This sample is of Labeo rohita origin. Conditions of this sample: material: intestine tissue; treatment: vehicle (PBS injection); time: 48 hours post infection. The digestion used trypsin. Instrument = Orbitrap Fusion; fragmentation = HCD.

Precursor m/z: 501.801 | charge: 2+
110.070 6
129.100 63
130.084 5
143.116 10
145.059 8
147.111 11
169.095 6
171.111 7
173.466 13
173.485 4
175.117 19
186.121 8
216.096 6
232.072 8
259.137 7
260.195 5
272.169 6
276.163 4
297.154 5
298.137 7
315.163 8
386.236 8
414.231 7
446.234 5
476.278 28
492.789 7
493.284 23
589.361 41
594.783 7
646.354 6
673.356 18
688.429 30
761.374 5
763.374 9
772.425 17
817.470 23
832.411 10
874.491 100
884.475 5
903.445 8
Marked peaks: {"b_2-NH3": 169.095, "y_1": 175.117, "b_2": 186.121, "y_2-NH3": 259.137, "y_2": 276.163, "b_3-H2O": 297.154, "b_3-NH3": 298.137, "b_3": 315.163, "a_4": 386.236, "b_4": 414.231, "y_4": 476.278, "precursor-H2O(2+)": 492.789, "precursor-NH3(2+)": 493.284, "y_5": 589.361, "y_6": 688.429, "y_7": 817.470, "y_8": 874.491}
Best match: KGEVISITR (0.99)
Modified residues: none
Chemical formula: C43H79N13O14
Explained intensity: 58%
Bonds covered: 7 of 8
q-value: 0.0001
Residues the ladder does not order: S6-I7